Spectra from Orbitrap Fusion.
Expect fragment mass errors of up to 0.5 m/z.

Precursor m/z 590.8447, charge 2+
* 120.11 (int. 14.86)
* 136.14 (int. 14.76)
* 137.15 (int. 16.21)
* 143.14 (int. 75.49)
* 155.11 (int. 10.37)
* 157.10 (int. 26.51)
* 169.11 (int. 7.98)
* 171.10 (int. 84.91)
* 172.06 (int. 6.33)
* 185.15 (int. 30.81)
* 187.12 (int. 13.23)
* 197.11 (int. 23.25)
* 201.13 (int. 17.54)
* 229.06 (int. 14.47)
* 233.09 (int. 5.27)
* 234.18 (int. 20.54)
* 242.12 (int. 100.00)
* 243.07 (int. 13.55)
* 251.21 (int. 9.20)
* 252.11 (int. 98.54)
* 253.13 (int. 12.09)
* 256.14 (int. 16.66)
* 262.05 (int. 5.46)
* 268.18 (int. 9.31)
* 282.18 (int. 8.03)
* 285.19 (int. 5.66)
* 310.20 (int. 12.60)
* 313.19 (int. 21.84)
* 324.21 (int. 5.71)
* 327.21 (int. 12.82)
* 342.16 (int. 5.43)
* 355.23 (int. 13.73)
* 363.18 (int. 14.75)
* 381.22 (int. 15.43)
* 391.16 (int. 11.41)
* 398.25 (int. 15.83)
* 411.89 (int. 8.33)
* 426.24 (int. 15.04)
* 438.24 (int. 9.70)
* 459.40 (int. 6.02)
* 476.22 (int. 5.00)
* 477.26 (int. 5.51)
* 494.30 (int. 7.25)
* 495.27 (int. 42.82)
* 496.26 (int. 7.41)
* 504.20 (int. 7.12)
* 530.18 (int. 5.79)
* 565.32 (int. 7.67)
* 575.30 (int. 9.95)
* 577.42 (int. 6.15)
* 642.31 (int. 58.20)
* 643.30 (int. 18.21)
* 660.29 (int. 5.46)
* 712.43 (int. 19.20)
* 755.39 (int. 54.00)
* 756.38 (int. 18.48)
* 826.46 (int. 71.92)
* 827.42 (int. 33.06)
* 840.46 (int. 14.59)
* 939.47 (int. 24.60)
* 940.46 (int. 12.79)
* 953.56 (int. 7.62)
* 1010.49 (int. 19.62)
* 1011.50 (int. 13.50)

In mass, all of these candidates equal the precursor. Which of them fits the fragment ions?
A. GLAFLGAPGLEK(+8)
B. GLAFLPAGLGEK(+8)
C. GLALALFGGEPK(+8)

C. b and y ions matched to peaks: 5 for A, 6 for B and 14 for C.

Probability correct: 99%
Labelled peaks:
- 155.11: y1
- 252.11: y2
- 381.22: y3
- 438.24: y4
- 495.27: y5
- 642.31: y6
- 755.39: y7
- 826.46: y8
- 939.47: y9
- 1010.49: y10
- 171.10: b2
- 242.12: b3
- 355.23: b4
- 426.24: b5
- 137.15: y1-H2O
- 234.18: y2-H2O
- 363.18: y3-H2O
- 477.26: y5-H2O
- 143.14: a2
- 327.21: a4
- 398.25: a5
- 120.11: immonium F
- 496.26: y5 M+1
- 643.30: y6 M+1
- 756.38: y7 M+1
- 827.42: y8 M+1
- 940.46: y9 M+1
- 1011.50: y10 M+1